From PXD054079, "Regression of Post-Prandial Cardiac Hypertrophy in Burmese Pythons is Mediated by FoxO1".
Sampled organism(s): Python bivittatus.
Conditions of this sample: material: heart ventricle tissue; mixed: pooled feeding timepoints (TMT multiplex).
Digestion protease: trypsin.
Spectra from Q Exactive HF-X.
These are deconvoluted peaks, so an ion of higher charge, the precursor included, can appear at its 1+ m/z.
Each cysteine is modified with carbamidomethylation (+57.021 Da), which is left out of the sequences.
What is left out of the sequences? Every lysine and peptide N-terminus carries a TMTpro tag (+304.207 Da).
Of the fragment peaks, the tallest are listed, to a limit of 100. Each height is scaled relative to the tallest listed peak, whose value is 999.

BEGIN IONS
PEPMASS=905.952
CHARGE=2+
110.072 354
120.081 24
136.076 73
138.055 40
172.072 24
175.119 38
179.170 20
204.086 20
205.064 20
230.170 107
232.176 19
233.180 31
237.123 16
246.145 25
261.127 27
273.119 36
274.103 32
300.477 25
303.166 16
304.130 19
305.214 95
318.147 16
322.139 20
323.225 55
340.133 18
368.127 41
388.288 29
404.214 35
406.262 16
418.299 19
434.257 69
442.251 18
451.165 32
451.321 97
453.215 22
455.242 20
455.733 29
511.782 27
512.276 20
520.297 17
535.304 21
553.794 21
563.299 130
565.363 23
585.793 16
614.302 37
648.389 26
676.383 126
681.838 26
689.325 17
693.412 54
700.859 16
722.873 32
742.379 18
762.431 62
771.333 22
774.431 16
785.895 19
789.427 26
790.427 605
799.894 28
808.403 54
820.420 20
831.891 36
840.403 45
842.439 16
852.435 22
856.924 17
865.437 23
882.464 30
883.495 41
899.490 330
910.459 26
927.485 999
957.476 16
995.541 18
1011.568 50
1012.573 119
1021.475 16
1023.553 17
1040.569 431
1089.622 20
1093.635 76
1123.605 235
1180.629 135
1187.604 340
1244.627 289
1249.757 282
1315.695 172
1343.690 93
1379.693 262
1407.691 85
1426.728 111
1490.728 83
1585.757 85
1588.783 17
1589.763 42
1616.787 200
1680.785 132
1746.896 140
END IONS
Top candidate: EELNHLM[+15.9949]GYTGNL
ID confidence: 99%
Modified residues: oxidation on M7; Molecular formula: C72[13C]7H124N18[15N]2O26S; Explained intensity: 68%; Backbone bonds with an ion: 12 of 12; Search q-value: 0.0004; Source protein: Nucleotide triphosphate diphosphatase NUDT15 (NUDT15, A0A9F2QYK4); Residues: 146-158; Organism: Python bivittatus
Labelled peaks: 246.145 is y2; 303.166 is y3; 404.214 is y4; 771.333 is y7; 1021.475 is y9; 689.325 is y12++; 434.257 is b1; 563.299 is b2; 676.383 is b3; 790.427 is b4; 927.485 is b5; 1040.569 is b6; 1187.604 is b7; 1244.627 is b8; 1407.691 is b9; 840.403 is b12++; 820.420 is y8-CH4SO; 957.476 is y9-CH4SO; 910.459 is b5-NH3; 511.782 is b6-H2O++; 512.276 is b6-NH3++; 1123.605 is b7-CH4SO; 585.793 is b7-NH3++; 1180.629 is b8-CH4SO; 614.302 is b8-NH3++; 1343.690 is b9-CH4SO; 1490.728 is b10-H2O; 831.891 is b12-NH3++; 406.262 is a1; 535.304 is a2; 648.389 is a3; 762.431 is a4; 899.490 is a5; 1012.573 is a6; 1379.693 is a9; 172.072 is GN internal; 205.064 is M[+15.9949]G internal; 261.127 is LM[+15.9949] internal; 273.119 is TGN internal; 304.130 is GYT-H2O internal; 318.147 is LM[+15.9949]G internal; 322.139 is GYT internal; 368.127 is M[+15.9949]GY internal; 110.072 is H immonium; 136.076 is Y immonium; 305.214 is whole tag